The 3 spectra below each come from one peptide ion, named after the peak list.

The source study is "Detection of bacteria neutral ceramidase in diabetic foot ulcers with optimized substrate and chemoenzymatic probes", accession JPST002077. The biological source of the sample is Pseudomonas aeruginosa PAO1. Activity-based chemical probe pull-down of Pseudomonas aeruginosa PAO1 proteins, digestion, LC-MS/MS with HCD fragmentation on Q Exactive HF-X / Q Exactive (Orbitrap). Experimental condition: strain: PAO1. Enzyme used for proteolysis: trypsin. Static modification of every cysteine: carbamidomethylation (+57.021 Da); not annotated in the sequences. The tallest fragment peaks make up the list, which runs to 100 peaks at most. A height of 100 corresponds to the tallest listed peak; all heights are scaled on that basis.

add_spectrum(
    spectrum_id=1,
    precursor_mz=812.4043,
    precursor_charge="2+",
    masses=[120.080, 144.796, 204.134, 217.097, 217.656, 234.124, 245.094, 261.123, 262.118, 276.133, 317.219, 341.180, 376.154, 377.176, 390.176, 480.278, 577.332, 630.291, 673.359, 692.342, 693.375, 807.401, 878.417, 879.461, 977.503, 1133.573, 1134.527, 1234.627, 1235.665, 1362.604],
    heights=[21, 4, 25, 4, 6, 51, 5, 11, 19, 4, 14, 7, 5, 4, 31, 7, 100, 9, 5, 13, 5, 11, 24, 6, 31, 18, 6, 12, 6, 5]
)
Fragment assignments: 204.134 y2 +GK, 317.219 y3 +I, 480.278 y4 +Y, 577.332 y5 +P, 807.401 y7 +DD, 878.417 y8 +A, 977.503 y9 +V, 1133.573 y11 +GV, 1234.627 y12 +T, 262.118 b2 +NF, 390.176 b3 +Q, 245.094 b2-17, 630.291 b6-17, 234.124 a2, 261.123 int(PY), 276.133 int(FQ), 120.080 imm(F)
Proposed sequence: NFQTGVVADDPYIGK - almost certain

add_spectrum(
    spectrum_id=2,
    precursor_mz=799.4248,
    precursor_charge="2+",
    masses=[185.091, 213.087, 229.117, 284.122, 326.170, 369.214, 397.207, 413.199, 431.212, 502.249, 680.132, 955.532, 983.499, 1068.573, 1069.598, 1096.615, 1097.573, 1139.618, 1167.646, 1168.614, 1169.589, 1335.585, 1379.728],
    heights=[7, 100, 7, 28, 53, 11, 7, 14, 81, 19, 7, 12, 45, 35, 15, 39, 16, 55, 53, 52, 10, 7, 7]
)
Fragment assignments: 431.212 y4, 502.249 y5 +A, 983.499 b9, 1096.615 b10 +I, 1167.646 b11 +A, 1379.728 b13 +PD, 413.199 y4-18, 284.122 int(APD), 326.170 int(PVE), 397.207 int(IAPD)
Proposed sequence: ERLPVETSAIAPDLS - highly likely

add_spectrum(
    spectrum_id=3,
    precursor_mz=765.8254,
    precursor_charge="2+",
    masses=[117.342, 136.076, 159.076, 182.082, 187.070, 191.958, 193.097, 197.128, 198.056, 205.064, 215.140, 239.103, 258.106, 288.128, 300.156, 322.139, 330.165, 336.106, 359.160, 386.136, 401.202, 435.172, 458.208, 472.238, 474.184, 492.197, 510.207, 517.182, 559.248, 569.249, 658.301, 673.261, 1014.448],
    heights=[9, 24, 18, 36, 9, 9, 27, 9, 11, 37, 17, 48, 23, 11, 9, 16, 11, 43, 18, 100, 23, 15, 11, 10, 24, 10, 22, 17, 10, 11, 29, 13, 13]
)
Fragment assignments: 182.082 y1 +Y, 239.103 y2 +G, 386.136 y3 +M(+15.99), 517.182 y4 +M, 673.261 y6 +VG, 187.070 b2 +AD, 300.156 b3 +I, 401.202 b4 +T, 658.301 b7 +GEA, 322.139 y3-64, 569.249 b6-18, 159.076 a2, 197.128 int(IT-18), 205.064 int(M(+15.99)G), 215.140 int(IT), 258.106 int(GEA), 330.165 int(DIT), 435.172 int(VGMM(+15.99)), 136.076 imm(Y)
Proposed sequence: ADITGEAAEVGMM(+15.99)GY - highly likely; ADITGEAAEVGM(+15.99)MGY - less likely
The doubt is over which residue is modified.